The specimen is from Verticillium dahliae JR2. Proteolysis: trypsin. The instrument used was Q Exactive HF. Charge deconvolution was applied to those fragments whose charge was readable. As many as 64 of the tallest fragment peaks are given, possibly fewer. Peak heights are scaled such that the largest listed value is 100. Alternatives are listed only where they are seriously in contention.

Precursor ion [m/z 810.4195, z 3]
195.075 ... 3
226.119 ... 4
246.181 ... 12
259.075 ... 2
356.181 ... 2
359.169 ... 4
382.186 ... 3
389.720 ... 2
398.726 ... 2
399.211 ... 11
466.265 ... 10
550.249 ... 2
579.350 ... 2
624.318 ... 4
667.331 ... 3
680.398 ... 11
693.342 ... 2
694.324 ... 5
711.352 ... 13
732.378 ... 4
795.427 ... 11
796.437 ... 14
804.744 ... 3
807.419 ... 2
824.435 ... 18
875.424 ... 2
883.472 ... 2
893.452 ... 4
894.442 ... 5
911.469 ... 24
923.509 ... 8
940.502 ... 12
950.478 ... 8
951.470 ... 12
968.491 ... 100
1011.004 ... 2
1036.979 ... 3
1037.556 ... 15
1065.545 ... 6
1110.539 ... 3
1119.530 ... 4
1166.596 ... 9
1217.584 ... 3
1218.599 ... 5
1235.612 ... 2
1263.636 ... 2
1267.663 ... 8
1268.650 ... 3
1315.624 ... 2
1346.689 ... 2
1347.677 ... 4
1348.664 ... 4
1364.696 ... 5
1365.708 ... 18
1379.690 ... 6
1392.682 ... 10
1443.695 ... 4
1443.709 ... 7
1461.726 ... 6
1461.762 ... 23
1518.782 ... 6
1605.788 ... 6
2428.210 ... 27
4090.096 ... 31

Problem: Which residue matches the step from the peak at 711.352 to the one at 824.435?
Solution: The gap is 113.083, which matches leucine or isoleucine (L/I), residue mass 113.084.

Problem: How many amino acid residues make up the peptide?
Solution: It has 22 residues.

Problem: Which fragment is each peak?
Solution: 226.119 -> internal PQ; 246.181 -> y2; 356.181 -> b6²⁺; 382.186 -> b3-NH3; 399.211 -> b3; 466.265 -> y4; 579.350 -> y5; 624.318 -> b5; 680.398 -> y6; 693.342 -> b6-H2O; 694.324 -> b6-NH3; 711.352 -> b6; 795.427 -> y7; 796.437 -> a7; 804.744 -> precursor-NH3³⁺; 807.419 -> b7-NH3; 824.435 -> b7; 875.424 -> b16²⁺; 883.472 -> a8; 893.452 -> b8-H2O; 894.442 -> b8-NH3; 911.469 -> b8; 923.509 -> y8; 950.478 -> b9-H2O; 951.470 -> b9-NH3; 968.491 -> b9; 1011.004 -> b19²⁺; 1037.556 -> y9; 1065.545 -> b10; 1166.596 -> y10; 1263.636 -> b12; 1267.663 -> y11; 1346.689 -> y12-H2O; 1347.677 -> y12-NH3; 1364.696 -> y12; 1392.682 -> b13; 1461.762 -> y13; 1518.782 -> y14; 1605.788 -> y15

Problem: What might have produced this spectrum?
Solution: QNRPQSISGPPTENKDTLGYVK
Confidence in the match: 99%